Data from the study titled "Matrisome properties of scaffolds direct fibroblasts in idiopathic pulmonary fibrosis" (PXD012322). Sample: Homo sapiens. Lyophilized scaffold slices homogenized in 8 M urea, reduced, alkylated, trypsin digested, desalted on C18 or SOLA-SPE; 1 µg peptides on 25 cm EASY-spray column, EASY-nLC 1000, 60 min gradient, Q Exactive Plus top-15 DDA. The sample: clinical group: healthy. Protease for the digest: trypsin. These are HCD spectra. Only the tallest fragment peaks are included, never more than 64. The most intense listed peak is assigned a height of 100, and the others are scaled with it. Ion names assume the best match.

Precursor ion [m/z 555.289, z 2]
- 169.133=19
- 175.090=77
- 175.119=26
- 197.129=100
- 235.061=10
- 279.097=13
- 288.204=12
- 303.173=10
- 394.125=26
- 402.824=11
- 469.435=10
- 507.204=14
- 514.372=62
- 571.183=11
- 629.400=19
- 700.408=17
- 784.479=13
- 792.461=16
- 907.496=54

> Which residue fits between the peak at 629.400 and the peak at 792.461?
Gap: 163.061 | Match: tyrosine (Y) | Residue mass: 163.063

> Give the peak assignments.
175.119 is y1, 288.204 is y2, 514.372 is y4, 629.400 is y5, 792.461 is y6, 907.496 is y7, 175.090 is a2, 279.097 is internal DY, 394.125 is internal DYD

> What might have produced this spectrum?
AMDYDLLLR (0.99)

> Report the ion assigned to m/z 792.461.
m/z 792.461 = y6; the last 6 residues (YDLLLR), charge 1+.

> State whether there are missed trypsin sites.
The peptide contains none.

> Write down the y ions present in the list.
y1, y2, y4, y5, y6 and y7.